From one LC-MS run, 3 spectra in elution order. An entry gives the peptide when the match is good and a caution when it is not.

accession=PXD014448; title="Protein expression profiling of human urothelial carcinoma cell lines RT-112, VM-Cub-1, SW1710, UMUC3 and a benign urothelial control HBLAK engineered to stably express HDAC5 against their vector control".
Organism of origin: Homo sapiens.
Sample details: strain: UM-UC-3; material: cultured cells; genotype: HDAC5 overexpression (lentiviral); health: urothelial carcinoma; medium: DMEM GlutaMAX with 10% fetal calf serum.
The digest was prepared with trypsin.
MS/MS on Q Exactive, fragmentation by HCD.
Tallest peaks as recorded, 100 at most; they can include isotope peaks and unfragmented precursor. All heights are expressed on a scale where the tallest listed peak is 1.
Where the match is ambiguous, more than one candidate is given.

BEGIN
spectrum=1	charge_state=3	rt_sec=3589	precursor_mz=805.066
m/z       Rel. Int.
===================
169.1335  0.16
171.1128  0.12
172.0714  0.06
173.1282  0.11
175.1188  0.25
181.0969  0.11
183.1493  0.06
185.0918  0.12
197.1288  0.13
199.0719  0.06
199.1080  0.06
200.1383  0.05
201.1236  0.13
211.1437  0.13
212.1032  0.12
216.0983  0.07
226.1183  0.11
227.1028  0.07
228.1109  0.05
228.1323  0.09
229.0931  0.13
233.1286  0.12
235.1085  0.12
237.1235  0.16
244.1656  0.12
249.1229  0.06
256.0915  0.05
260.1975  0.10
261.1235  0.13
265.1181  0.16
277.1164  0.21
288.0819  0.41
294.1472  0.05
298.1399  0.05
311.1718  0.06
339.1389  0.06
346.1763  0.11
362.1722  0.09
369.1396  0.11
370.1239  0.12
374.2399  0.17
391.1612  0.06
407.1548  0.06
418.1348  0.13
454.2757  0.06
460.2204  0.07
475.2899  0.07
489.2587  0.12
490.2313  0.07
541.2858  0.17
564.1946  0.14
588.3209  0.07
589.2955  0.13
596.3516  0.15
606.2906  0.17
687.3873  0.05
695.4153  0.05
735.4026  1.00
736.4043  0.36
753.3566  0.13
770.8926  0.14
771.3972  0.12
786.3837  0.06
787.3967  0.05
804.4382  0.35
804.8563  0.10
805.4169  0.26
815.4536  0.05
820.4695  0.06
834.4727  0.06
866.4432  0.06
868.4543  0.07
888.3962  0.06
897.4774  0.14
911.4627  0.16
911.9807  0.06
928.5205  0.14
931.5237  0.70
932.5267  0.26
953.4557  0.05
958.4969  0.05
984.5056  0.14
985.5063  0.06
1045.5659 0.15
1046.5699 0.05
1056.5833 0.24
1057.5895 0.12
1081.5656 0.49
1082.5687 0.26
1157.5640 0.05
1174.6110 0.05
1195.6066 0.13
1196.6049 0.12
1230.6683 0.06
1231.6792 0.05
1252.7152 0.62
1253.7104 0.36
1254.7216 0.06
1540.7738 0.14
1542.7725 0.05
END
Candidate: GGPGSAVSPYPTFNPSSDVAALH(cam)K
Estimated probability: 35%
Competing matches: something unlisted (65%)
Assignments: 454.2757 -> y3 | 596.3516 -> y5 | 695.4153 -> y6 | 897.4774 -> y8 | 984.5056 -> y9 | 1081.5656 -> y10 | 541.2858 -> y10 2+ | 1195.6066 -> y11 | 1540.7738 -> y14 | 770.8926 -> y14 2+ | 212.1032 -> b3 | 589.2955 -> y11-H2O 2+ | 771.3972 -> y14 2+ isotope | 985.5063 -> y9 isotope | 1082.5687 -> y10 isotope | 1196.6049 -> y11 isotope

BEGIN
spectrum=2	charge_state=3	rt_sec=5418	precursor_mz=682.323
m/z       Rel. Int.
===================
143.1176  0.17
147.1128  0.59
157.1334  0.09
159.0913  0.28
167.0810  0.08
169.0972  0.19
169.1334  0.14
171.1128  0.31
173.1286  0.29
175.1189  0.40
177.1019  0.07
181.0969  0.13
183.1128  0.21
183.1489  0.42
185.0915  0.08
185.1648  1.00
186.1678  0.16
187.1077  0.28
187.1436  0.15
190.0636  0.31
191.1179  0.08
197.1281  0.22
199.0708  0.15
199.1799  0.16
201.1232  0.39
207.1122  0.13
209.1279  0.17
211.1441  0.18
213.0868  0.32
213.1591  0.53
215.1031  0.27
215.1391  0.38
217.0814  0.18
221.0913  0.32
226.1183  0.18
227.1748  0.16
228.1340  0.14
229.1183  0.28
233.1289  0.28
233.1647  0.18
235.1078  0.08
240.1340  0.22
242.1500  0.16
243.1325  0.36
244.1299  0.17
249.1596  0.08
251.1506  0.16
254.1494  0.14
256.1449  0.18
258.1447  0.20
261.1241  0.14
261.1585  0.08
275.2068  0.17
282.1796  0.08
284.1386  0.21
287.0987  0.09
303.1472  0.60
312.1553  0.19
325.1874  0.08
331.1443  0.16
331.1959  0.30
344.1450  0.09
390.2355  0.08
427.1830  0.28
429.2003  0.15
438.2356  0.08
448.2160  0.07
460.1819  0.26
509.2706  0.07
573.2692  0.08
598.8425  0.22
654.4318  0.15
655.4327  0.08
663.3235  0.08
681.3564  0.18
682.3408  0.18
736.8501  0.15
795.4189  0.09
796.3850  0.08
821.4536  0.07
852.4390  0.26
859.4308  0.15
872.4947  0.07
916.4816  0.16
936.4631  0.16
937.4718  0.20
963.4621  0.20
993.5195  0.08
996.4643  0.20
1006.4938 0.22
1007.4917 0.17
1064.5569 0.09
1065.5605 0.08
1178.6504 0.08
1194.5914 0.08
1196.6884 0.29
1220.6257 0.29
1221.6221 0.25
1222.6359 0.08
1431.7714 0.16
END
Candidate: (cam)-C(cam)LELFSELAEDKENYK
Estimated probability: 40%
Competing matches: something unlisted (60%)
Assignments: 147.1128 -> y1 | 796.3850 -> y6 | 996.4643 -> y8 | 736.8501 -> y12 2+ | 331.1443 -> b2 | 460.1819 -> b3 | 573.2692 -> b4 | 190.0636 -> a1 | 303.1472 -> a2

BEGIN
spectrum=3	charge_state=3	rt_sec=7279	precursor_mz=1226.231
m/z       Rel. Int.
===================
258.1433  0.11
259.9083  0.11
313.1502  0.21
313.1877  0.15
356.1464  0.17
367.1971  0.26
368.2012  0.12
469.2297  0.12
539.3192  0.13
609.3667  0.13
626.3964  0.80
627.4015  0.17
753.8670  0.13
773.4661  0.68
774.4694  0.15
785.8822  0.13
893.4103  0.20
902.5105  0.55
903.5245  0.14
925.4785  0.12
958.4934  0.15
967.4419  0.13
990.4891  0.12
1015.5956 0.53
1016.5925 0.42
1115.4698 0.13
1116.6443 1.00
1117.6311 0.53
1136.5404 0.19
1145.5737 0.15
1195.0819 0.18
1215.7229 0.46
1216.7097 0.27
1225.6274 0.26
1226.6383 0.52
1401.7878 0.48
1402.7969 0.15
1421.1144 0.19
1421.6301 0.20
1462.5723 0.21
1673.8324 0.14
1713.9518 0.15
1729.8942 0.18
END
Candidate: HLFDQDEETC(cam)WNSDQGPSQWVTLEFPQLIR isolated at M+1
Estimated probability: 55%
Competing matches: HLFDQDEETC(cam)WN(deam)SDQGPSQWVTLEFPQLIR (25%); HLFDQDEETC(cam)WNSDQ(deam)GPSQWVTLEFPQLIR (5%); something unlisted (15%)
Assignments under the best match: 626.3964 -> y5 | 773.4661 -> y6 | 902.5105 -> y7 | 1015.5956 -> y8 | 1116.6443 -> y9 | 1215.7229 -> y10 | 1401.7878 -> y11 | 1713.9518 -> y14 | 1115.4698 -> b9 | 609.3667 -> y5-NH3 | 313.1502 -> internal-PSQ | 627.4015 -> y5 isotope | 774.4694 -> y6 isotope | 1016.5925 -> y8 isotope | 1402.7969 -> y11 isotope